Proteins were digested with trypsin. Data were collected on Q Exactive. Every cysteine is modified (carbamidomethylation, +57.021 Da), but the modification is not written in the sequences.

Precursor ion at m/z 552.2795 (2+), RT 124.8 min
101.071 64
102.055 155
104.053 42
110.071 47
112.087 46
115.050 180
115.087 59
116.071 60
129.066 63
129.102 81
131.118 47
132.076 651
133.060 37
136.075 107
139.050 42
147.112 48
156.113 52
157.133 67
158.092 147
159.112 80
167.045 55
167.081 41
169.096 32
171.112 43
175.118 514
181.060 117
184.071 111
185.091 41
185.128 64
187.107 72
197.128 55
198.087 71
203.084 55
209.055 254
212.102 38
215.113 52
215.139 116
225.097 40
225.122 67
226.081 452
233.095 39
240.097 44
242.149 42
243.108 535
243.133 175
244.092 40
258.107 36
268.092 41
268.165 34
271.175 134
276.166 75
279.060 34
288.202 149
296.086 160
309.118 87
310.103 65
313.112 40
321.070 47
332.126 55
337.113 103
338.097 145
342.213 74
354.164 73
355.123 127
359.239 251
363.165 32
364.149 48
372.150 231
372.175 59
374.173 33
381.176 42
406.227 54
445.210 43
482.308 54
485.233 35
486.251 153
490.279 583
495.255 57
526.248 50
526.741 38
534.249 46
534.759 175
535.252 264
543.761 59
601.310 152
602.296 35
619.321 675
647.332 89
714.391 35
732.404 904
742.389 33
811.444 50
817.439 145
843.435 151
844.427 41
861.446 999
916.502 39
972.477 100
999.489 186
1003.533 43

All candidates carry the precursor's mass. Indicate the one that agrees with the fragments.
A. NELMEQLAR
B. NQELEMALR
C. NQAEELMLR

Answer: B
Compare the matched b and y ions: 4 for A, 11 for B and 5 for C.

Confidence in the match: very strong
Assigned peaks: 101.071 is Imm-Q; 102.055 is Imm-E; 104.053 is Imm-M; 112.087 is Imm-R-NH3; 157.133 is AL-CO internal; 158.092 is y1-NH3; 175.118 is y1; 185.128 is AL internal; 203.084 is MA internal; 215.113 is a2; 215.139 is EL-CO internal; 225.097 is b2-H2O; 225.122 is EL-H2O internal; 226.081 is b2-NH3; 240.097 is QE-H2O internal; 243.108 is b2; 243.133 is EL internal; 258.107 is QE internal; 271.175 is y2-NH3; 288.202 is y2; 332.126 is EMA internal; 342.213 is y3-NH3; 354.164 is ELE-H2O internal; 355.123 is b3-NH3; 359.239 is y3; 372.150 is b3; 372.175 is ELE internal; 374.173 is LEM internal; 445.210 is LEMA internal; 485.233 is b4; 486.251 is y8-H2O++; 490.279 is y4; 495.255 is y8++; 543.761 is precursor-NH3++; 601.310 is y5-H2O; 602.296 is y5-NH3; 619.321 is y5; 714.391 is y6-H2O; 732.404 is y6; 843.435 is y7-H2O; 844.427 is y7-NH3; 861.446 is y7; 972.477 is y8-NH3